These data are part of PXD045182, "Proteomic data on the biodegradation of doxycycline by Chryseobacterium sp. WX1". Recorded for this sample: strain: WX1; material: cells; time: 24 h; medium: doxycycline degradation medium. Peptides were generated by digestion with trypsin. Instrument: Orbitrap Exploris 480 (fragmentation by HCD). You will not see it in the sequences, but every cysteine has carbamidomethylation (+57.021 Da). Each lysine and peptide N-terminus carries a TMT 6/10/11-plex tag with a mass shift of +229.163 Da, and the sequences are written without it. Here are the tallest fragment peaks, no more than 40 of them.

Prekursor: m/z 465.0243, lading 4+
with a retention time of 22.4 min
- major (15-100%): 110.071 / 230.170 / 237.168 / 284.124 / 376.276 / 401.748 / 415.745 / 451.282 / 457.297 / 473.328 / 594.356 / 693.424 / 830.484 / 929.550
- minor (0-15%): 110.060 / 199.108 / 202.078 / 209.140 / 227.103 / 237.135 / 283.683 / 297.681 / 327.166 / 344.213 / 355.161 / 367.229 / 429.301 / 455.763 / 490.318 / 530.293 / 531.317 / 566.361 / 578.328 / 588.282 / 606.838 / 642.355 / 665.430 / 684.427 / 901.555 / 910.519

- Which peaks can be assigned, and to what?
  imm H 110.071
int. TP 199.108
int. HV-CO 209.140
int. PE 227.103
tag ion 230.170
int. HV 237.135
y(2)++ 237.168
int. PEG 284.124
b(3)++ 297.681
int. GATP 327.166
b(1) 344.213
int. PEGA 355.161
y(1) 376.276
b(5)++ 415.745
a(2) 429.301
y(7)-H2O++ 455.763
b(2) 457.297
y(2) 473.328
a(3) 566.361
b(8)++ 578.328
b(3) 594.356
b(9)++ 606.838
b(10)++ 642.355
a(4) 665.430
y(5)-H2O 684.427
b(4) 693.424
b(5) 830.484
a(6) 901.555
y(7)-H2O 910.519
b(6) 929.550

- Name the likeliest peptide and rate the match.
  NIHVHVPEGATPK (confidence 0.99)

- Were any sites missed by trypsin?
  No site was missed.

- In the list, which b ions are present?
  b1, b2, b3, b4, b5, b6, b8, b9 and b10.

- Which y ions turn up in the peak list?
  y1 and y2.

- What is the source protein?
  Lon protease (lon, A0AAD0YWX3, Chryseobacterium indologenes), residues 691 to 703; number of other genes with the same peptide: 1.